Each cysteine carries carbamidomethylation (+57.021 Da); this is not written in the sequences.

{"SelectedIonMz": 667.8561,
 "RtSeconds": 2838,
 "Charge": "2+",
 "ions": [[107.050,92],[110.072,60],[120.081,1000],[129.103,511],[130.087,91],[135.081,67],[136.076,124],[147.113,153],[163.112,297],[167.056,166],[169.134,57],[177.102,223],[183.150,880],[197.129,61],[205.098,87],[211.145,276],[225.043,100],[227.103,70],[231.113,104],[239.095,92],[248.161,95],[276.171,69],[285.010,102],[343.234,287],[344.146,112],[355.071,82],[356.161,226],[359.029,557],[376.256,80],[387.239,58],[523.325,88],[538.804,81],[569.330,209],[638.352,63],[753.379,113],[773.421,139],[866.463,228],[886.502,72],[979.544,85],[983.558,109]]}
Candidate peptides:
* (-17.03)-QFPILDDFKTK - 99%
Monoisotopic mass: 1333.6918 Da
Mass error: +4.4 ppm
Share of listed intensity explained: 41%
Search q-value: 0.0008
Protein: Serpin family D member 1 (SERPIND1, F7BM31)
Observed mass: 1333.698 Da
Order not fixed by the main ion series: Q1-F2
Interpreted peaks: y1+ = 147.113, y2+ = 248.161, y3+ = 376.256, y4+ = 523.325, y5+ = 638.352, y6+ = 753.379, y7+ = 866.463, y8+ = 979.544, y9++ = 538.804, b3+ = 356.161, y1-H2O+ = 129.103, y1-NH3+ = 130.087, a2+ = 231.113, int. LDD = 344.146, imm(F) = 120.081
Probably co-isolated: GFFPLGFPEPVK [z=2] - b2+ = 205.098, y3+ = 343.234, y5+ = 569.330, y7+ = 773.421, y8+ = 886.502, y9+ = 983.558

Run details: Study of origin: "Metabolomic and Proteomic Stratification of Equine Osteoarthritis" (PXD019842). The biological source of the sample is Equus caballus. Experimental condition: material: synovial fluid; extract: native (no depletion). Protein digestion was performed with trypsin. MS/MS acquired on Q Exactive.